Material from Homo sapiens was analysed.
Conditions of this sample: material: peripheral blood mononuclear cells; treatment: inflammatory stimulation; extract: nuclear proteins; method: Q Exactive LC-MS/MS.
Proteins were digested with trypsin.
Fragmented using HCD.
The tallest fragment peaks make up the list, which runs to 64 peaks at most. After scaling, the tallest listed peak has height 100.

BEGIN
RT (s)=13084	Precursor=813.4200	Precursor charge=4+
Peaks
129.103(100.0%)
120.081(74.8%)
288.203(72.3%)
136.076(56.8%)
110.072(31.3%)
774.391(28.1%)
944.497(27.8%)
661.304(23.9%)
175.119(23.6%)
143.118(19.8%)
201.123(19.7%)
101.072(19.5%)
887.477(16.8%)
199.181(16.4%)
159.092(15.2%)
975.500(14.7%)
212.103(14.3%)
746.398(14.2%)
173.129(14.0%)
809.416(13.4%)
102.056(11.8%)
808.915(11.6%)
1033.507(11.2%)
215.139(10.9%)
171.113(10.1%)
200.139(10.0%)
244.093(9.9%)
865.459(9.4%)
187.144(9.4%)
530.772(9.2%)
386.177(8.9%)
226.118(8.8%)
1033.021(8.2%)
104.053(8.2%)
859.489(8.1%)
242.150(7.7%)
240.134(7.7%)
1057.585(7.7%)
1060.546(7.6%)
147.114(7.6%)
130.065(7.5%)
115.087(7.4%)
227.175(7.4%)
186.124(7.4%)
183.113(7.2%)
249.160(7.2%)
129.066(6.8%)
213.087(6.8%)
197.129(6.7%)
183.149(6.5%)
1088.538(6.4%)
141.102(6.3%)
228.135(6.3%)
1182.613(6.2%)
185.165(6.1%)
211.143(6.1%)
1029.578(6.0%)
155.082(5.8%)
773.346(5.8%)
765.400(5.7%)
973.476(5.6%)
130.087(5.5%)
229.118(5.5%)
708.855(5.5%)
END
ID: RNDFQLIGIQDGYLSLLQDSGEVREDLR as its M+1 isotope
Assignment confidence: probable
Chemical formula: C140H225N41O48 | Theoretical neutral mass: 3248.6426 Da | Share of listed intensity explained: 63% | Order taken from the database: R1-D3, F4-Q5, G12-Y13, L17-D19, S20-D26
What each peak is:
Imm-F: 120.081
y2: 288.203
Imm-Y: 136.076
b6: 774.391
b8: 944.497
b5: 661.304
y1: 175.119
internal-IG-28: 143.118
internal-LS: 201.123
Imm-Q: 101.072
b7: 887.477
internal-LI-28: 199.181
y17^2: 975.500
a6: 746.398
internal-LS-28: 173.129
y14^2 13C: 809.416
Imm-E: 102.056
y14^2: 808.915
internal-IG: 171.113
internal-QD: 244.093
y15^2: 865.459
y9^2: 530.772
b3: 386.177
y18^2: 1033.021
internal-QL: 242.150
b9: 1057.585
y9: 1060.546
internal-LI: 227.175
internal-LS-18: 183.113
y19-17^2: 1088.538
a9: 1029.578
y13^2: 765.400
internal-EV: 229.118
y12^2: 708.855